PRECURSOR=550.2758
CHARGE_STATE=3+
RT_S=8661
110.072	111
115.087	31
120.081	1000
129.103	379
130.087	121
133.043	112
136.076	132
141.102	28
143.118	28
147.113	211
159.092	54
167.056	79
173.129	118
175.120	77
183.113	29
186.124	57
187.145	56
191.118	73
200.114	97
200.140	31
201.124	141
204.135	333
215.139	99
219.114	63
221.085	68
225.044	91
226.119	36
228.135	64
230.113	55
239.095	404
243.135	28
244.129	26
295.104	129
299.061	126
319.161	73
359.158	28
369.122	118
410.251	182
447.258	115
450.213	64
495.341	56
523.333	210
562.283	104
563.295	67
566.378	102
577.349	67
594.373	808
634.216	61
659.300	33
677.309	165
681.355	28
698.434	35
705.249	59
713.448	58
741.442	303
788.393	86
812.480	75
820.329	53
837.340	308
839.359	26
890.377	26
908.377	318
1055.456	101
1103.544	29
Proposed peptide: [+43.0058]-RPLLAFAC[+57.0215]DDKDGK
Probability correct: 99%
Could also be: none found
Modifications: carbamylation on the N-terminus and carbamidomethylation on C8 | Chemical formula: C70H113N21O23S | Theoretical neutral mass: 1647.8039 Da | Precursor mass error: +1.0 ppm | Share of listed intensity explained: 68% | Bonds covered: 12 of 13 | Taxon: Homo sapiens | Precursor neutral mass: 1647.806 Da | Order taken from the database: P2-L3
Fragment assignments: imm(F) 120.081; y1-H2O+ 129.103; y1-NH3+ 130.087; imm(C(cam)) 133.043; y1+ 147.113; y2-H2O+ 186.124; int. AF-CO 191.118; b1+ 200.114; y2+ 204.135; int. AF 219.114; int. DK 244.129; y3+ 319.161; int. DDK 359.158; b3+ 410.251; y4+ 447.258; a4+ 495.341; b4+ 523.333; y5+ 562.283; a5+ 566.378; b5-NH3+ 577.349; b5+ 594.373; y6-H2O+ 659.300; y6+ 677.309; a6+ 713.448; b6+ 741.442; b7+ 812.480; y7+ 837.340; y8-H2O+ 890.377; y8+ 908.377; y9+ 1055.456

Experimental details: Source species: Homo sapiens. Recorded for this sample: strain: HEK293T; material: cells; method: Q Exactive, data-dependent MS/MS. Cleavage enzyme: trypsin. Fragmented by HCD.